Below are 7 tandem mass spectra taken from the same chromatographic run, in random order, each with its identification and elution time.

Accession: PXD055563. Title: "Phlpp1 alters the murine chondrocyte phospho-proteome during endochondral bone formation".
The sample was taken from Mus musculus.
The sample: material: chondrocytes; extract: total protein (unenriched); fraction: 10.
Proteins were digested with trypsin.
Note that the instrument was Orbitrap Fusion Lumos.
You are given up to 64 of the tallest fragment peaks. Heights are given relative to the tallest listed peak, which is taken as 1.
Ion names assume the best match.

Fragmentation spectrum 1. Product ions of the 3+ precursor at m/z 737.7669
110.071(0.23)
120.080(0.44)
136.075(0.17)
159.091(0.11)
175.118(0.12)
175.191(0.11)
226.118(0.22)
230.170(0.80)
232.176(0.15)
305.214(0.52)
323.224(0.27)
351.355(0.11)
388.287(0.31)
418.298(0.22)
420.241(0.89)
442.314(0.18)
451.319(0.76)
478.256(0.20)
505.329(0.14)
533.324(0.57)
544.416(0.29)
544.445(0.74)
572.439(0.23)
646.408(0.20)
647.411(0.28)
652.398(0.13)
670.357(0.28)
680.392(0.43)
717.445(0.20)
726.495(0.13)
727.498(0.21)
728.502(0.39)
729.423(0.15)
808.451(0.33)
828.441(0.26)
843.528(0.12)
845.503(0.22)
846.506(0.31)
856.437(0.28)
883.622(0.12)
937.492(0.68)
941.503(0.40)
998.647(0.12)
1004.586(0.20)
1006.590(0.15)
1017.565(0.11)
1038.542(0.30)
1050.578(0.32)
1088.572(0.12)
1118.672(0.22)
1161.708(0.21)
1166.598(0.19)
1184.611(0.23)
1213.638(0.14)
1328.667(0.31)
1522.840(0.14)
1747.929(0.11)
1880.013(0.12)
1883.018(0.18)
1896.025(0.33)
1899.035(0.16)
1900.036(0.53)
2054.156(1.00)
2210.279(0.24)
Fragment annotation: {"b1": 420.241, "y1": 451.319, "b5": 937.492, "b2": 533.324, "cleaved tag": 305.214, "imm. F": 120.080, "b3": 680.392, "b4": 808.451, "b6": 1050.578, "b8": 1328.667, "y4": 1161.708, "y2++": 442.314, "imm. Y": 136.075, "a2": 505.329, "b7": 1213.638, "a3": 652.398, "y3": 998.647, "y2": 883.622}
Peptide: [+304.2071]-DIFQEIYDK[+304.2071]K[+304.2071], 99%
tR = 101.3 min

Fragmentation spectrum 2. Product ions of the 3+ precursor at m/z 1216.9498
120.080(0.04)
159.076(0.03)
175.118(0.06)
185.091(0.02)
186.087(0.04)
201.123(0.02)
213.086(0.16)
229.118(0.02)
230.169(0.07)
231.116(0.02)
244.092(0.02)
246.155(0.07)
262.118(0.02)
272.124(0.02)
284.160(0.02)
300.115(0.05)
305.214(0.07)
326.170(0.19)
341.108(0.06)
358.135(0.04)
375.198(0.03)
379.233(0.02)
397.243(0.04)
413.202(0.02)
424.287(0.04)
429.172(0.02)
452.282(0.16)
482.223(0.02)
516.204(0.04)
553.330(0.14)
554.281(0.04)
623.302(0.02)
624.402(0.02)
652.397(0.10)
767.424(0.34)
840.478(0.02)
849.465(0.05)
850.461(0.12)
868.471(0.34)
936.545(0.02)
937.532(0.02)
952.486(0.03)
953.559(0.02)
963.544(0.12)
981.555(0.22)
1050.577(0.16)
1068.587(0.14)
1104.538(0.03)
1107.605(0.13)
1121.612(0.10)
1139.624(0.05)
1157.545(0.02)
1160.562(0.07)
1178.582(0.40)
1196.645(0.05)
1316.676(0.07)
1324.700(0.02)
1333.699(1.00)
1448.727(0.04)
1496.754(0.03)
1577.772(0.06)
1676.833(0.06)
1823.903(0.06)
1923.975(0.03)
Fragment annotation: {"y9": 1333.699, "b4": 767.424, "b5": 868.471, "b6": 981.555, "int. DP": 213.086, "y6": 1050.577, "b1": 452.282, "b2": 553.330, "b7": 1068.587, "y7": 1107.605, "b6-H2O": 963.544, "b5-H2O": 850.461, "b8-H2O": 1121.612, "b3": 652.397, "y9-NH3": 1316.676, "cleaved tag": 305.214, "y2": 246.155, "y12": 1676.833, "y1": 175.118, "y11": 1577.772, "y13": 1823.903, "b8": 1139.624, "b9": 1196.645, "y10": 1448.727, "a1": 424.287, "imm. F": 120.080, "int. GQGD": 358.135, "int. GQ": 186.087, "y3": 375.198, "b12": 1496.754, "int. SA": 159.076, "b10": 1324.700, "int. VE": 229.118, "int. VM": 231.116, "int. TV": 201.123, "y5": 936.545, "int. GDV": 272.124, "int. DP-CO": 185.091, "a5": 840.478, "a6": 953.559, "a3": 624.402}
Peptide: [+304.2071]-FTVDTISAGQGDVMVFVEDPEGNK[+304.2071]EEAR, 99%
tR = 107.7 min

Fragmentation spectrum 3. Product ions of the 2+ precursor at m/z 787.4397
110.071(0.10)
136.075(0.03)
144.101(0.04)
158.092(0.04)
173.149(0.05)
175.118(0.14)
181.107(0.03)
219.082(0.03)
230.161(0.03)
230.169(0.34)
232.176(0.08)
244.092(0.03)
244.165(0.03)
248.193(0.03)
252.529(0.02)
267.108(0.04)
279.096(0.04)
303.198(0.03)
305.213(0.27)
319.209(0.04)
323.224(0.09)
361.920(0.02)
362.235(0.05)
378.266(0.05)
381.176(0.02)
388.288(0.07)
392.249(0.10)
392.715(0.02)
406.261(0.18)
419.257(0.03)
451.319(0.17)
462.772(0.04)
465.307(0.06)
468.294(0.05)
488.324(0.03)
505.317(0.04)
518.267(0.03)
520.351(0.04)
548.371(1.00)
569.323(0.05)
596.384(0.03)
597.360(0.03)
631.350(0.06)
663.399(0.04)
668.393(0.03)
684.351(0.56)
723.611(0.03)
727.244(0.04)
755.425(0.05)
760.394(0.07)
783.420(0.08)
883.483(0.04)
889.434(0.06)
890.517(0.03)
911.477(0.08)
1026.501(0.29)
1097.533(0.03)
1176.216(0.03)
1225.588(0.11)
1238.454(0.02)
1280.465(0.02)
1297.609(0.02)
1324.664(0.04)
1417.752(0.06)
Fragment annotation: {"y2": 548.371, "b3": 684.351, "b6": 1026.501, "cleaved tag": 305.213, "b1": 406.261, "y1": 451.319, "b4": 783.420, "b5": 911.477, "a1": 378.266, "b2": 569.323, "a4": 755.425, "y3": 663.399, "a5": 883.483, "int. YD": 279.096, "imm. Y": 136.075, "int. QD": 244.092, "y5": 890.517}
Peptide: [+304.2071]-TYDVQDPK[+304.2071], 99%
tR = 56.0 min

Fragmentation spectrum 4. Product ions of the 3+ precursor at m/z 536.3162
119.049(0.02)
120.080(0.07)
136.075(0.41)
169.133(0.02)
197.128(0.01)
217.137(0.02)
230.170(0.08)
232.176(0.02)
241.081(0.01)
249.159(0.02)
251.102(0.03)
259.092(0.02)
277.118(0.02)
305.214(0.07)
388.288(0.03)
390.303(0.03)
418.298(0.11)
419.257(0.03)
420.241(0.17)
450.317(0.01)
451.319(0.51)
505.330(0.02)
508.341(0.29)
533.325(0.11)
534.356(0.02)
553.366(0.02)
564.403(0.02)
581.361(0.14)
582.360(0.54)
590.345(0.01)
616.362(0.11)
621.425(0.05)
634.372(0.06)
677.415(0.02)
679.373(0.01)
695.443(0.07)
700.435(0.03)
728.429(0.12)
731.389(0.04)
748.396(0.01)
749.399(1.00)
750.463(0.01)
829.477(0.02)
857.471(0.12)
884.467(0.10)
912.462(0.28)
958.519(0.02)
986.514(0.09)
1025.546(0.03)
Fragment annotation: {"y1": 451.319, "imm. Y": 136.075, "y2": 508.341, "b2": 581.361, "b4": 857.471, "b3": 728.429, "b1": 418.298, "b5": 986.514, "imm. F": 120.080, "cleaved tag": 305.214, "y3": 621.425, "a3": 700.435, "a1": 390.303, "a5": 958.519, "a2": 553.366, "a4": 829.477, "y4": 750.463}
Peptide: [+304.2071]-LYFEELGK[+304.2071], 99%
tR = 99.0 min

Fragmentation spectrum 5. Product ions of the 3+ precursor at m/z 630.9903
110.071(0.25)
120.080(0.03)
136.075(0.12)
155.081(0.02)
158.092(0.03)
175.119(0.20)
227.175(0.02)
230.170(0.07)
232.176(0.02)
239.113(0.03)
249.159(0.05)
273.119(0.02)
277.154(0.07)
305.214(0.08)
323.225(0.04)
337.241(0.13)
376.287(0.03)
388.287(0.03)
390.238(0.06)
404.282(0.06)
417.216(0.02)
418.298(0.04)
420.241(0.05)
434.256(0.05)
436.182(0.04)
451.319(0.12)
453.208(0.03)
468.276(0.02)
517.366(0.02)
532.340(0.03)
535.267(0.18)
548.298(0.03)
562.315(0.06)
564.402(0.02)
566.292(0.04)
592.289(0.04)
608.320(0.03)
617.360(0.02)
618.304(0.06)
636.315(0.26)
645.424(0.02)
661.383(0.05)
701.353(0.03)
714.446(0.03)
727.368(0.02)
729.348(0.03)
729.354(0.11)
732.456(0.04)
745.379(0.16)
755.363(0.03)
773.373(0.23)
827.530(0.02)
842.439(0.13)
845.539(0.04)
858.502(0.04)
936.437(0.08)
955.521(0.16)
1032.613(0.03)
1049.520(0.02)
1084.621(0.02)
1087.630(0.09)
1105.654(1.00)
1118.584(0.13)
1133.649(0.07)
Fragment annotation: {"b3": 636.315, "imm. H": 110.071, "b4": 773.373, "y1": 175.119, "b2": 535.267, "y7": 955.521, "a4": 745.379, "y6": 842.439, "y8": 1118.584, "imm. Y": 136.075, "y5": 729.354, "b5": 936.437, "cleaved tag": 305.214, "int. YL": 277.154, "b3-H2O": 618.304, "int. YLL": 390.238, "b1": 420.241, "int. YL-CO": 249.159, "y3-NH3": 436.182, "y4": 566.292, "b4-H2O": 755.363, "int. TH": 239.113, "a3": 608.320, "y1-NH3": 158.092, "y3": 453.208, "b6": 1049.520, "y2-NH3": 273.119, "int. LL": 227.175}
Peptide: [+304.2071]-DDTHYLLYIYDR, 99%
Likely co-fragmented peptide: [+304.2071]-VQLSLLER [z=2] - b2 532.340, y5 617.360, b3 645.424, b4 732.456, b5 845.539, y7 858.502
tR = 90.2 min

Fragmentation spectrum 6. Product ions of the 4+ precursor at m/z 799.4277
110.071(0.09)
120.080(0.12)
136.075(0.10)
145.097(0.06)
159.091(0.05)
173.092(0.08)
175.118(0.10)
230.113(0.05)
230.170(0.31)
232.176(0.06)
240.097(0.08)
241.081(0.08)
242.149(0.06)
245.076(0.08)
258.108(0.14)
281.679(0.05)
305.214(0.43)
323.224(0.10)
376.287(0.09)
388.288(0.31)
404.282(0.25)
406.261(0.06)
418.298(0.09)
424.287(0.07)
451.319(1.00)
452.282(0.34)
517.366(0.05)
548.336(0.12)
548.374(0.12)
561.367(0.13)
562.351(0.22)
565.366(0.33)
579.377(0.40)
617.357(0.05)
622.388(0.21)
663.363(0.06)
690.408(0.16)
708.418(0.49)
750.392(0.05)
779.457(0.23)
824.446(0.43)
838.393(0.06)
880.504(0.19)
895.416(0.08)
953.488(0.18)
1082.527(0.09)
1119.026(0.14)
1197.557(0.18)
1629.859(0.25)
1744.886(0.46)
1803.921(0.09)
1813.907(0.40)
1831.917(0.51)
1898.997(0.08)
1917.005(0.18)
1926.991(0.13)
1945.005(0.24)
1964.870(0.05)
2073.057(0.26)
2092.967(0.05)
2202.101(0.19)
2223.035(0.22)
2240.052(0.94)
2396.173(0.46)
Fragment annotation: {"y1": 451.319, "b11": 1831.917, "y3": 708.418, "b10": 1744.886, "b5": 824.446, "cleaved tag": 305.214, "y2": 579.377, "b11-H2O": 1813.907, "b1": 452.282, "b2": 565.366, "b13": 2073.057, "b9": 1629.859, "b12": 1945.005, "y4": 779.457, "y2-NH3": 562.351, "b3": 622.388, "b14": 2202.101, "y5": 880.504, "b6": 953.488, "b8": 1197.557, "a12": 1917.005, "y3-H2O": 690.408, "int. QE": 258.108, "b12-H2O": 1926.991, "y2-H2O": 561.367, "int. DK[+304.2071]": 548.336, "imm. F": 120.080, "b7": 1082.527, "a11": 1803.921, "int. DE": 245.076, "int. QE-H2O": 240.097, "int. TA": 173.092, "a1": 424.287, "int. DK[+304.2071]D": 663.363, "int. LQ": 242.149, "int. TA-CO": 145.097, "int. QE-CO": 230.113, "y2-NH3++": 281.679, "int. DK[+304.2071]DS": 750.392}
Peptide: [+304.2071]-FLGSDEEDK[+304.2071]DSLQELTAEQK[+304.2071], 99%
tR = 93.6 min

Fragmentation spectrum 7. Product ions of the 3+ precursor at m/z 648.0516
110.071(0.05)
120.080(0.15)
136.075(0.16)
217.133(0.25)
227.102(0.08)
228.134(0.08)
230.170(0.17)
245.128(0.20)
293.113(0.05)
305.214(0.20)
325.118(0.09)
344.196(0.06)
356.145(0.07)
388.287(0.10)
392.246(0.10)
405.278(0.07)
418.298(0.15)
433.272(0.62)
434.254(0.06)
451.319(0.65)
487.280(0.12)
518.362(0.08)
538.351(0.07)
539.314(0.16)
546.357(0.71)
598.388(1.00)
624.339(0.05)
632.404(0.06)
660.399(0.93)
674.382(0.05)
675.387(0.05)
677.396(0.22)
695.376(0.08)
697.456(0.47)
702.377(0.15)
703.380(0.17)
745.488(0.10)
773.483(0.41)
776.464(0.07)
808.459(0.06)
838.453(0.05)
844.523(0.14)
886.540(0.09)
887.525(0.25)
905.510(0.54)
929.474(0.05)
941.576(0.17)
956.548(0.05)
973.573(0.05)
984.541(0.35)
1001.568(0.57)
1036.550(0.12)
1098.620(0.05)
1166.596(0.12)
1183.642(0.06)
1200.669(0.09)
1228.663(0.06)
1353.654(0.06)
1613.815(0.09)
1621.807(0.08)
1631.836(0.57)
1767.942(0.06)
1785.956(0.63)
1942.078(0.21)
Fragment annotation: {"y2": 598.388, "b3": 660.399, "b2": 546.357, "y1": 451.319, "b1": 433.272, "b6": 1001.568, "y3": 697.456, "b4": 773.483, "b6-NH3": 984.541, "int. PF-CO": 217.133, "b5": 887.525, "cleaved tag": 305.214, "int. PF": 245.128, "y5": 941.576, "imm. F": 120.080, "y4": 844.523, "a4": 745.488, "int. IN": 228.134, "a2": 518.362, "a1": 405.278, "b8-NH3": 1228.663, "a3": 632.404, "int. PFV": 344.196, "a6": 973.573, "b7": 1098.620}
Peptide: [+304.2071]-QININNPFVFK[+304.2071], 99%
tR = 106.4 min